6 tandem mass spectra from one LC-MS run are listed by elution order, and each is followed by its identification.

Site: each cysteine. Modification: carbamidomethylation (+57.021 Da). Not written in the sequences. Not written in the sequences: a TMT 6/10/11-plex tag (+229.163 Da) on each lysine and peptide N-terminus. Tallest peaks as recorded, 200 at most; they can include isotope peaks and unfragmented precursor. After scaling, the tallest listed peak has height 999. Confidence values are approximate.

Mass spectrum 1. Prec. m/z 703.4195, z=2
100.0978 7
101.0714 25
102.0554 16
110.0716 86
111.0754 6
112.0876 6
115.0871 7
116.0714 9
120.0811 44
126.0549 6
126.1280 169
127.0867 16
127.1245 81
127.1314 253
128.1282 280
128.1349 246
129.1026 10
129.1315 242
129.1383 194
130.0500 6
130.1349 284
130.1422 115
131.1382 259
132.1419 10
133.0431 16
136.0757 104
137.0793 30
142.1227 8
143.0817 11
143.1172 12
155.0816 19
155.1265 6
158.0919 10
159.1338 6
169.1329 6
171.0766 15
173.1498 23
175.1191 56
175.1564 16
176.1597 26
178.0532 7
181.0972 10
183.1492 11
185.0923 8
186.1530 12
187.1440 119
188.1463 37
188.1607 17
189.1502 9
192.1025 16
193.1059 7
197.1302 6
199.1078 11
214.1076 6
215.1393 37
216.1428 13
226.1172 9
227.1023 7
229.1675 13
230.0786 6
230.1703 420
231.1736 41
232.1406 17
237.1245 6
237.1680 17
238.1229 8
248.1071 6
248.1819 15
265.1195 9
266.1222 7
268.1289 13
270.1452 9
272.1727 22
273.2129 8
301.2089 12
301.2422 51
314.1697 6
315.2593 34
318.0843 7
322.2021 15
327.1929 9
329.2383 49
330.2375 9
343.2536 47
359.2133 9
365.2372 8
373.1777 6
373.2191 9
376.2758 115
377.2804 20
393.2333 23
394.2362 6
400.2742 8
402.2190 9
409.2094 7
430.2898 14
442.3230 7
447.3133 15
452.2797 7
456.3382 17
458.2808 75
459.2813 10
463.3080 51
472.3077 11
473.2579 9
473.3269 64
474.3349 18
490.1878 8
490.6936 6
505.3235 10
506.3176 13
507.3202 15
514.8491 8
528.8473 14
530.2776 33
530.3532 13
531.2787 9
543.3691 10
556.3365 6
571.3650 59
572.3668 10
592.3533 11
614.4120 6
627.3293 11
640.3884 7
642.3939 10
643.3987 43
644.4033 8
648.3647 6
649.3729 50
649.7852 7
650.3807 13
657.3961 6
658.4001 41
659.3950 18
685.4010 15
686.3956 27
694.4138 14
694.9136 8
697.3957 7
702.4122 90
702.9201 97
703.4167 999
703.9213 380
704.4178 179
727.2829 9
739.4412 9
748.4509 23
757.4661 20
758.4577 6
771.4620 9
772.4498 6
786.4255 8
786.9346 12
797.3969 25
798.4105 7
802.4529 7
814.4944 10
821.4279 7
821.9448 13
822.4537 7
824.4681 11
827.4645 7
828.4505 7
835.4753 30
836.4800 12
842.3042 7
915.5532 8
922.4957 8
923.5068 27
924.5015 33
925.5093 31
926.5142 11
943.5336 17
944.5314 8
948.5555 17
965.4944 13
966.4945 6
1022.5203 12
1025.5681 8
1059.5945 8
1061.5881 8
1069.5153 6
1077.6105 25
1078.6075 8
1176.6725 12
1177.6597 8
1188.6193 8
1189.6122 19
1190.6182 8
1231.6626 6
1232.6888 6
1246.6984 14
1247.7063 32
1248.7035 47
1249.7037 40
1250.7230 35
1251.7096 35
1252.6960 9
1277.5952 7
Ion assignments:
703.4167: p++
230.1703: tag ion
703.9213: p++ iso1
130.1349: reporter
128.1282: reporter
131.1382: reporter
127.1314: reporter
128.1349: reporter
129.1315: reporter
129.1383: reporter
704.4178: p++ iso2
126.1280: reporter
376.2758: y1
130.1422: reporter
127.1245: reporter
458.2808: b2
571.3650: b3
463.3080: y2
301.2422: a1
649.3729: y4
329.2383: b1
231.1736: tag ion iso1
658.4001: b4
835.4753: y6
1077.6105: y8
748.4509: y5
377.2804: y1 iso1
757.4661: b5
948.5555: y7
943.5336: b7
102.0554: imm(E)
694.4138: p-H2O++
430.2898: a2
650.3807: y4 iso1
836.4800: y6 iso1
592.3533: y3
459.2813: b2 iso1
572.3668: b3 iso1
543.3691: a3
814.4944: b6
132.1419: reporter iso1
944.5314: b7 iso1
694.9136: p-H2O++ iso1
1059.5945: y8-H2O
1078.6075: y8 iso1
640.3884: b4-H2O
Best match: VELSVGESK
ID confidence: confident
Precursor error: +1.0 ppm
Protein's organism: Canis lupus

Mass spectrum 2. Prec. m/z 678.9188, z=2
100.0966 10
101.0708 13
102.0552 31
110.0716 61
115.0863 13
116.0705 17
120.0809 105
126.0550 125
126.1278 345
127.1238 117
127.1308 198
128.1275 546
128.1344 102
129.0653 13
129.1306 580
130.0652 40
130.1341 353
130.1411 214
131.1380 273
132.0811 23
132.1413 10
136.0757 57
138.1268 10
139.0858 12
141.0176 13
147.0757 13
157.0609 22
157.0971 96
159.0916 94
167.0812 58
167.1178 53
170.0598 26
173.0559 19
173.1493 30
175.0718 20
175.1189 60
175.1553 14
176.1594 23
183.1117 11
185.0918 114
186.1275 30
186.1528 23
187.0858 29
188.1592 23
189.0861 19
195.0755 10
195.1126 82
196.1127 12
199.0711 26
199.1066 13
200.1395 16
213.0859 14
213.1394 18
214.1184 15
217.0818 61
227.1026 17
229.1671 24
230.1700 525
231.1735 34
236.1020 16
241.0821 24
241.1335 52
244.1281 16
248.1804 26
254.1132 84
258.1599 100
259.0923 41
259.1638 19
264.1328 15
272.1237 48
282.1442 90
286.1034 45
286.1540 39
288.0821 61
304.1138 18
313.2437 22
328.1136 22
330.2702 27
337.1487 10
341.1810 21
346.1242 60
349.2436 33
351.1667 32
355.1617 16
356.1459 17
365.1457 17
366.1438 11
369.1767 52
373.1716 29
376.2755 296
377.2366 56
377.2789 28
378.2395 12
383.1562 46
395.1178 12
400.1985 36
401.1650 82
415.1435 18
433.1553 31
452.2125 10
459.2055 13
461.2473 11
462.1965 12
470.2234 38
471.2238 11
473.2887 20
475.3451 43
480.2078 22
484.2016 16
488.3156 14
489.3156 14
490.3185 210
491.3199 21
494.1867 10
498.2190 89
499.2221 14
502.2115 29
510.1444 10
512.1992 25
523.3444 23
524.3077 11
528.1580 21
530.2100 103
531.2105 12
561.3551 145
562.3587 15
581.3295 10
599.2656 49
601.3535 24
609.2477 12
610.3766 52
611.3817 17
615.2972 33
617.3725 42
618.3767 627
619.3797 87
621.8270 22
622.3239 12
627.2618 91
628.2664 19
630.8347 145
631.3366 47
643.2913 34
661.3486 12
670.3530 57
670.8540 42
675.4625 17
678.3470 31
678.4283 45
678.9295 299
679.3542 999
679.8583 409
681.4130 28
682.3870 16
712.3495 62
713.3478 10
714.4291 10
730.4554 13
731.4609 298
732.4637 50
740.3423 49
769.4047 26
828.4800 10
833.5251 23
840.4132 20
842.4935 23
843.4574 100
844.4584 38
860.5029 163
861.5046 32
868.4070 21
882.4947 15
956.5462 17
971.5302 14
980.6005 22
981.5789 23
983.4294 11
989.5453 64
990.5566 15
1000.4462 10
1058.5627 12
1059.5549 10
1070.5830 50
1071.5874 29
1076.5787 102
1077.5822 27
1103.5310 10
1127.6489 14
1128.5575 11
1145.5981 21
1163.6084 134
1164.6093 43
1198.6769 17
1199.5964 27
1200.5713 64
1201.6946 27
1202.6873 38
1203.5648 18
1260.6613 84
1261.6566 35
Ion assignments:
129.1306: reporter
128.1275: reporter
230.1700: tag ion
130.1341: reporter
126.1278: reporter
376.2755: y1
131.1380: reporter
130.1411: reporter
127.1308: reporter
127.1238: reporter
120.0809: imm(F)
128.1344: reporter
377.2366: b1
475.3451: y2
231.1735: tag ion iso1
349.2436: a1
377.2789: y1 iso1
769.4047: b5
833.5251: y6
981.5789: b7
980.6005: y7
675.4625: y4
682.3870: b4
882.4947: b6
378.2395: b1 iso1
524.3077: b2
132.1413: reporter iso1
581.3295: b3
Best match: FFGTSIVK
ID confidence: probable
Precursor error: +0.9 ppm

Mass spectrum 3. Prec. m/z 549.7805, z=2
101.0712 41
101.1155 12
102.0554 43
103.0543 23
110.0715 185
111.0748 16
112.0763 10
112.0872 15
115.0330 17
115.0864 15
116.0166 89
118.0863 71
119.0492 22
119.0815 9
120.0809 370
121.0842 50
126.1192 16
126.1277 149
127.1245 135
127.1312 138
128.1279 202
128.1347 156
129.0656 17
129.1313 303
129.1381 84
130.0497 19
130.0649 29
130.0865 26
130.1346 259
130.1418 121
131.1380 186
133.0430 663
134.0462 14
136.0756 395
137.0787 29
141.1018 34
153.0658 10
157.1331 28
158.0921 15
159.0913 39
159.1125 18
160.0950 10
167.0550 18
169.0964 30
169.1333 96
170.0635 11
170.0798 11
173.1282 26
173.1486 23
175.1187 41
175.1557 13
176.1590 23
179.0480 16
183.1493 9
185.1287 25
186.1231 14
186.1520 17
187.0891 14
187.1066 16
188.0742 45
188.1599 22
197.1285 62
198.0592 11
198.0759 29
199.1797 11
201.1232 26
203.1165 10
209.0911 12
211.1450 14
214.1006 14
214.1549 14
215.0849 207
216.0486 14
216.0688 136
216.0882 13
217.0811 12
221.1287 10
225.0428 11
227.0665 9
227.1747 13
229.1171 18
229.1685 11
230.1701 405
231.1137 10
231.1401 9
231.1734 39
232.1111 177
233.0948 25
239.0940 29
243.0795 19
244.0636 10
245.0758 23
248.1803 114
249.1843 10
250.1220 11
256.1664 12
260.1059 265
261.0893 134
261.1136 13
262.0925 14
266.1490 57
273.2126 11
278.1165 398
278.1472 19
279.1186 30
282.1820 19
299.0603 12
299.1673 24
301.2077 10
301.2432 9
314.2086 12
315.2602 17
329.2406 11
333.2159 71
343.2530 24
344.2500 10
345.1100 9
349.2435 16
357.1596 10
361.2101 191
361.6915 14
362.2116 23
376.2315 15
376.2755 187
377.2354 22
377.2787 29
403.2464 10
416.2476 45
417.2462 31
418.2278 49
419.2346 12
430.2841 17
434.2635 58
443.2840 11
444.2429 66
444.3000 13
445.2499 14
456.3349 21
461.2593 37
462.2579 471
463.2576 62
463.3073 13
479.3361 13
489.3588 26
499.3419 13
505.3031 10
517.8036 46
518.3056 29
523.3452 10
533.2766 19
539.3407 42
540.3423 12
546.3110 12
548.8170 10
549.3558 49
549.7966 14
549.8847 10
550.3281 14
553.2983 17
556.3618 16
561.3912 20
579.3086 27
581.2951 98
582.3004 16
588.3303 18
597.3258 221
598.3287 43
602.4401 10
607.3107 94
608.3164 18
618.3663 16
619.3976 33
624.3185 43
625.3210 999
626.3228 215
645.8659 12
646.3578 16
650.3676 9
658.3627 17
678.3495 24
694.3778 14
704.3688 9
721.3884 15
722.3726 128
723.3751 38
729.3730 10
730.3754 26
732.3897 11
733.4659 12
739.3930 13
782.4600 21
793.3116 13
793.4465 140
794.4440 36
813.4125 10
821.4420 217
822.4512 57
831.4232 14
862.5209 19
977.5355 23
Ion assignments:
625.3210: b3
133.0430: imm(C(cam))
462.2579: b2
230.1701: tag ion
278.1165: y2
136.0756: imm(Y)
129.1313: reporter
260.1059: y2-H2O
130.1346: reporter
597.3258: a3
821.4420: b5
626.3228: b3 iso1
128.1279: reporter
361.2101: b1
131.1380: reporter
128.1347: reporter
126.1277: reporter
793.4465: a5
127.1312: reporter
127.1245: reporter
722.3726: b4
130.1418: reporter
169.1333: int(PV-CO)
607.3107: b3-H2O
129.1381: reporter
118.0863: y1
333.2159: a1
444.2429: b2-H2O
197.1285: int(PV)
463.2576: b2 iso1
434.2635: a2
822.4512: b5 iso1
598.3287: a3 iso1
231.1734: tag ion iso1
723.3751: b4 iso1
794.4440: a5 iso1
279.1186: y2 iso1
137.0787: imm(Y) iso1
362.2116: b1 iso1
608.3164: b3-H2O iso1
126.1192: reporter
445.2499: b2-H2O iso1
134.0462: imm(C(cam)) iso1
694.3778: a4
357.1596: int(PVC)
704.3688: b4-H2O
Best match: MTYPVCV
ID confidence: probable
Precursor error: +1.1 ppm
Protein's organism: Canis lupus

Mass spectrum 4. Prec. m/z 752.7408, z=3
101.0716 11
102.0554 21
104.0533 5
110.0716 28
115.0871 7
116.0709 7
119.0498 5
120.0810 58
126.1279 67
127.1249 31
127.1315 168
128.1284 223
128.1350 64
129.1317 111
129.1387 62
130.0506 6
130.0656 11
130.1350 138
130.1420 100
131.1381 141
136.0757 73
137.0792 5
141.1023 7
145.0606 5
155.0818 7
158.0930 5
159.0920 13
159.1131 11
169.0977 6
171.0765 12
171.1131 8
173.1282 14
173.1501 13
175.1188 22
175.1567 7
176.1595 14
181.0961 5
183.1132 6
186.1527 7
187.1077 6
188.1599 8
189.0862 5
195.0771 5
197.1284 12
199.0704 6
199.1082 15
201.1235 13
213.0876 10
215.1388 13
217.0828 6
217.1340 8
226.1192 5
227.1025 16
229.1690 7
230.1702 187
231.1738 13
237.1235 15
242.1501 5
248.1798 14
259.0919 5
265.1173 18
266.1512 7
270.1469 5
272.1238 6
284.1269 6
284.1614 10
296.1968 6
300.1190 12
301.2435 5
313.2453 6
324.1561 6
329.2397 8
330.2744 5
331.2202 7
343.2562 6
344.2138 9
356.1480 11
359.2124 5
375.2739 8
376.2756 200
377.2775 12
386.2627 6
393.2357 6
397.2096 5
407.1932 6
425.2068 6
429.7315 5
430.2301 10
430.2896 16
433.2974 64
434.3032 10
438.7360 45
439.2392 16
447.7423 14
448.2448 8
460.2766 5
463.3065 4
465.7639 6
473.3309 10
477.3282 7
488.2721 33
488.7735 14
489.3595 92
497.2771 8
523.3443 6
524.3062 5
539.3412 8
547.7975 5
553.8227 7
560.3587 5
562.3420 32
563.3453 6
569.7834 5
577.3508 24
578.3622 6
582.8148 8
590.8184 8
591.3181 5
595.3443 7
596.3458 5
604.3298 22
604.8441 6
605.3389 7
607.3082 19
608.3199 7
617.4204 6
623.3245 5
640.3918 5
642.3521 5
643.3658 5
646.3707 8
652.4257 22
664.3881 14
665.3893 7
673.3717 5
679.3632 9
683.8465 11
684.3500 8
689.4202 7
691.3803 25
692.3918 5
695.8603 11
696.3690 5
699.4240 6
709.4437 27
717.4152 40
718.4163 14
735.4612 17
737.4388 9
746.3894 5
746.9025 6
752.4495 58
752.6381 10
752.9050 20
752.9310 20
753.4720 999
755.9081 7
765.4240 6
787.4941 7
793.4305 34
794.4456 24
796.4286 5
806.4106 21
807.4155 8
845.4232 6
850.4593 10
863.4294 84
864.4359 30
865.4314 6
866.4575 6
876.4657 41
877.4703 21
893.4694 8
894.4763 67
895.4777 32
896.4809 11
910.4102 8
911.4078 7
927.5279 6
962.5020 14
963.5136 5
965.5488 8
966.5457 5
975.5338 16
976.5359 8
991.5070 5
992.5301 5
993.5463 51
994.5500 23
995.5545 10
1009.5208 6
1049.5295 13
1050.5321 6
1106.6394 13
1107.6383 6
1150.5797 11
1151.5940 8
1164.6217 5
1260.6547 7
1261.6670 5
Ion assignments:
128.1284: reporter
376.2756: y1
230.1702: tag ion
127.1315: reporter
131.1381: reporter
130.1350: reporter
129.1317: reporter
130.1420: reporter
863.4294: y6
894.4763: b6
126.1279: reporter
433.2974: y2
128.1350: reporter
129.1387: reporter
120.0810: imm(F)
993.5463: b7
876.4657: b6-H2O
793.4305: b5
562.3420: y3
895.4777: b6 iso1
127.1249: reporter
864.4359: y6 iso1
691.3803: y4
577.3508: b3
994.5500: b7 iso1
102.0554: imm(E)
806.4106: y5
877.4703: b6-H2O iso1
975.5338: b7-H2O
430.2896: b2
962.5020: y7
664.3881: b4
1049.5295: y8
1106.6394: b8
231.1738: tag ion iso1
377.2775: y1 iso1
896.4809: b6 iso2
1150.5797: y9
995.5545: b7 iso2
434.3032: y2 iso1
976.5359: b7-H2O iso1
646.3707: b4-H2O
807.4155: y5 iso1
965.5488: a7
331.2202: b1
665.3893: b4 iso1
1107.6383: b8 iso1
563.3453: y3 iso1
845.4232: y6-H2O
1050.5321: y8 iso1
272.1238: int(VGD)
865.4314: y6 iso2
673.3717: y4-H2O
966.5457: a7 iso1
623.3245: y10-H2O++
963.5136: y7 iso1
Best match: TVFSETVITSVGDEEGK
ID confidence: confident
Precursor error: +3.0 ppm

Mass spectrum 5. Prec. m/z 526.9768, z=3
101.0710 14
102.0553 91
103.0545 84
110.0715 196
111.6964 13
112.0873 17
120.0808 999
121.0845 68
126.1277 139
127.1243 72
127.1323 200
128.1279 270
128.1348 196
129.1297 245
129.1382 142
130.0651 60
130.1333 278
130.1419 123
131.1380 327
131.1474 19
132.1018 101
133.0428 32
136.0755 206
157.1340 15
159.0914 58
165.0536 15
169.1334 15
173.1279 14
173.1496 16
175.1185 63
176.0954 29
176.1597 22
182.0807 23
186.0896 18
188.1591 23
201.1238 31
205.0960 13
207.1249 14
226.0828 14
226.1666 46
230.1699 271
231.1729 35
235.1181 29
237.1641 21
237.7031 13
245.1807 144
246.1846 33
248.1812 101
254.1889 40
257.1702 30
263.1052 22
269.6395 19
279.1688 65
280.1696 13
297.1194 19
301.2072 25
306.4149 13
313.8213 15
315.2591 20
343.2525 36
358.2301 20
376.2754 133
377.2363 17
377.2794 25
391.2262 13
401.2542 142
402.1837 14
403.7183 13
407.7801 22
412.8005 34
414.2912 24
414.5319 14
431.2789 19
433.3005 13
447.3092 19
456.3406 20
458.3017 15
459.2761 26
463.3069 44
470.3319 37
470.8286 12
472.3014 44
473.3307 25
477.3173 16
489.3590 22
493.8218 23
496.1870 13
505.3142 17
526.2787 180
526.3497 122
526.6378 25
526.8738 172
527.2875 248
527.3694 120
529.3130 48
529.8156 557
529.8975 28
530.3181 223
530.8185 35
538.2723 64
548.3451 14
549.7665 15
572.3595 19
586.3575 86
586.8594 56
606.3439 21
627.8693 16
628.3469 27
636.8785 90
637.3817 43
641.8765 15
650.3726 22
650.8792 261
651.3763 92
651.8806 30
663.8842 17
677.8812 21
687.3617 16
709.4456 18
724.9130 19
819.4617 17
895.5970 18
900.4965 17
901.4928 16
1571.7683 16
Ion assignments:
120.0808: imm(F)
529.8156: b5++
131.1380: reporter
130.1333: reporter
230.1699: tag ion
128.1279: reporter
650.8792: b7++
129.1297: reporter
530.3181: b5++ iso1
127.1323: reporter
128.1348: reporter
129.1382: reporter
126.1277: reporter
130.1419: reporter
132.1018: y1
651.3763: b7++ iso1
102.0553: imm(E)
586.3575: b6++
127.1243: reporter
121.0845: imm(F) iso1
279.1688: y2
586.8594: b6++ iso1
472.3014: b4++
343.2525: b1
530.8185: b5++ iso2
231.1729: tag ion iso1
651.8806: b7++ iso2
407.7801: b3++
315.2591: a1
131.1474: reporter
641.8765: b7-H2O++
280.1696: y2 iso1
Best match: LKNEDLEFL
ID confidence: confident
Precursor error: +1.0 ppm
Protein's organism: Canis lupus

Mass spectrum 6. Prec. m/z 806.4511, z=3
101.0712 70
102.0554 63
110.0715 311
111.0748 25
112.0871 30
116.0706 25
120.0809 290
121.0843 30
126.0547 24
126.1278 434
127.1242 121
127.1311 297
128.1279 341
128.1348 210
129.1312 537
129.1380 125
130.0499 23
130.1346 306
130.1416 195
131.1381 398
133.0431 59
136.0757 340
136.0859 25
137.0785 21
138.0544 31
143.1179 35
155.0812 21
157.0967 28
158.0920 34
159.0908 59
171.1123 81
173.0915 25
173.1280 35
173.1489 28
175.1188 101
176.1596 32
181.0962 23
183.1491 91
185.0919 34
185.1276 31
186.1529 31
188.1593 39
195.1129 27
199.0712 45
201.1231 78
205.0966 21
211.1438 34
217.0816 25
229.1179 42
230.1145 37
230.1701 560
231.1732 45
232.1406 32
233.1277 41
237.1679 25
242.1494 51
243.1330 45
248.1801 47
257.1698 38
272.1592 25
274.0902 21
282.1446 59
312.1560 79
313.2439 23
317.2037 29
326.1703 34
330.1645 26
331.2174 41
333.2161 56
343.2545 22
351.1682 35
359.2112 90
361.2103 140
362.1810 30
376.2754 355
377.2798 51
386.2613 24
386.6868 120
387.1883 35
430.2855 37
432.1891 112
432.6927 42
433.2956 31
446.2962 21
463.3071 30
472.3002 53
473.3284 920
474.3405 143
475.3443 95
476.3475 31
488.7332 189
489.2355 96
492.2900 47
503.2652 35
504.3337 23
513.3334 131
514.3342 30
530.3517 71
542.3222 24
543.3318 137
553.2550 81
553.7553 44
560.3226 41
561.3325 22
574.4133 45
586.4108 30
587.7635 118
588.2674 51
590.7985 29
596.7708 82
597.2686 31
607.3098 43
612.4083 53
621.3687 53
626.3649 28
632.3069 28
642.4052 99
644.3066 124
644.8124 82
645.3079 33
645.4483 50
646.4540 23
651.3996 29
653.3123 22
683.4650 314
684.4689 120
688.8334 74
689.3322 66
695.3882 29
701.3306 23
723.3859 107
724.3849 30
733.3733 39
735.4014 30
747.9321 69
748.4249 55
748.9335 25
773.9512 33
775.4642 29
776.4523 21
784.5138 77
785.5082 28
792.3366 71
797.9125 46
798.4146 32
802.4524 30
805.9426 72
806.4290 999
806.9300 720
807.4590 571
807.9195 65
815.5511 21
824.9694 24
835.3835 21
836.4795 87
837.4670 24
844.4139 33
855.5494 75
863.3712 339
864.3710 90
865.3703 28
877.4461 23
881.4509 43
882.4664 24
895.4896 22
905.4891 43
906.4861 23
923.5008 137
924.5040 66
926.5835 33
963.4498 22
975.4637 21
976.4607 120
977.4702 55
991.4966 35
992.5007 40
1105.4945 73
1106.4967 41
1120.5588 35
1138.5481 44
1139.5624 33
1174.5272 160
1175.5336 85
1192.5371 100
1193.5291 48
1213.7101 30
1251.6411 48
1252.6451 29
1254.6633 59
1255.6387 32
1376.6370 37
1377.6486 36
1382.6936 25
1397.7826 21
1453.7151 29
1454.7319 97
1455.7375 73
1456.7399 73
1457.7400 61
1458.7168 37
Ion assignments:
230.1701: tag ion
129.1312: reporter
126.1278: reporter
131.1381: reporter
376.2754: y1
128.1279: reporter
136.0757: imm(Y)
110.0715: imm(H)
130.1346: reporter
127.1311: reporter
128.1348: reporter
130.1416: reporter
923.5008: b7
513.3334: y2
129.1380: reporter
127.1242: reporter
723.3859: b5
747.9321: y11++
924.5040: b7 iso1
377.2798: y1 iso1
231.1732: tag ion iso1
905.4891: b7-H2O
560.3226: b4
257.1698: y2++
1213.7101: y8
514.3342: y2 iso1
724.3849: b5 iso1
695.3882: a5
775.4642: y4
111.0748: imm(H) iso1
386.2613: b2
906.4861: b7-H2O iso1
137.0785: imm(Y) iso1
Best match: GVSSYLSPPSPLDLYVHK
ID confidence: probable
Precursor error: -3.9 ppm
Probable co-eluting peptide: MLFNQQELFGR, 2+, precursor 806.43. Ions: y1 175.1188, y2 232.1406, y4 492.2900, b4 735.4014, y7 877.4461, y8 991.4966, b7 1120.5588, y10 1251.6411

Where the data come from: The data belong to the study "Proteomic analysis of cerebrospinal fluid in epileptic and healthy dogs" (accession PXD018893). The sample analysed here came from Canis lupus familiaris. Recorded for this sample: material: cerebrospinal fluid. The sample was digested using trypsin. Mass spectrometer used: Q Exactive Plus.